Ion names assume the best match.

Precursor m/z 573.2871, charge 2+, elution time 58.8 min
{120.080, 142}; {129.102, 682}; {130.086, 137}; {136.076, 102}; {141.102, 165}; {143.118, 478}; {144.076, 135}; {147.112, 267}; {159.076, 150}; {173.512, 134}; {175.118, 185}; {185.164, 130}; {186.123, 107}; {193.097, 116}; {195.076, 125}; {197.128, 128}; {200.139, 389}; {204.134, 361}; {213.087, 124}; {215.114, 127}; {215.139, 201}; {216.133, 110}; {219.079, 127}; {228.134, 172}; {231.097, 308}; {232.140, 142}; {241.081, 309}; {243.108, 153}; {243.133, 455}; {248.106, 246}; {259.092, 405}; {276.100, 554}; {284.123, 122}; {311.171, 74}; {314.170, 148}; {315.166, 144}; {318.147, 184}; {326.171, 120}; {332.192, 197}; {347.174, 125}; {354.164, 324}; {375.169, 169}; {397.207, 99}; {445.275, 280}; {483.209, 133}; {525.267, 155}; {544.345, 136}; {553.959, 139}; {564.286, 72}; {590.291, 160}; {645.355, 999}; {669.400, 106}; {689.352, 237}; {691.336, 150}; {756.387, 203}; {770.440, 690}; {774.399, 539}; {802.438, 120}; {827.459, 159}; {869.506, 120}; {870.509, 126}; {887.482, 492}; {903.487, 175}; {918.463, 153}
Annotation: y1-H2O = 129.102 | y1-NH3 = 130.086 | y1 = 147.112 | y2-H2O = 186.123 | y2 = 204.134 | a2 = 231.097 | b2-H2O = 241.081 | b2 = 259.092 | int(LEA) = 314.170 | y3-NH3 = 315.166 | y3 = 332.192 | b3-H2O = 354.164 | y4 = 445.275 | b4-H2O = 483.209 | parent-H2O 2+ = 564.286 | y6 = 645.355 | y7-H2O = 756.387 | y7 = 774.399 | y8 = 887.482
Peptide: EELEAELQGK 0.50 or EEIEAELQGK 0.50
Leucine and isoleucine cannot be told apart here.

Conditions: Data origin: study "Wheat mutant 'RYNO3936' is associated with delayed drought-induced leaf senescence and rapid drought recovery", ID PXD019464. The sample was taken from Triticum aestivum. The sample: material: leaf. Proteins were digested with trypsin. Instrument: Orbitrap Fusion.